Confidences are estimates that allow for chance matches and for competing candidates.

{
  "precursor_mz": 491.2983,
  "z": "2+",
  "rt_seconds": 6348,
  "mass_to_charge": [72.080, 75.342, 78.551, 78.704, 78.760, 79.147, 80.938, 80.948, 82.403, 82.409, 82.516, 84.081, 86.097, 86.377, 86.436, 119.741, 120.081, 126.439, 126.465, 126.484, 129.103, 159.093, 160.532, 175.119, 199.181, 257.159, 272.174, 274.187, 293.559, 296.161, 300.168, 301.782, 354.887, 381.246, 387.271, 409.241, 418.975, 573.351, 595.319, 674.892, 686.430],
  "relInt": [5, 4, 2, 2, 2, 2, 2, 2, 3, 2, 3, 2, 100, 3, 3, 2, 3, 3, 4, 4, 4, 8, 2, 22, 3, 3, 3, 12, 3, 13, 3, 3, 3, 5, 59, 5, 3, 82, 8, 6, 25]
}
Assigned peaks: -
Hits: unassigned
Neutral mass: 980.582 Da

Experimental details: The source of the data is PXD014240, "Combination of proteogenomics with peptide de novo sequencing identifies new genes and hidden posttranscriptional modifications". Biological source: Sordaria macrospora. Sample details: strain: R19027 (wild type); genotype: wild type; genome: PRJNA391581; material: mycelium; time: 7 days; medium: BMM liquid medium; method: trypsin digestion, pH 8. The sample was digested using trypsin.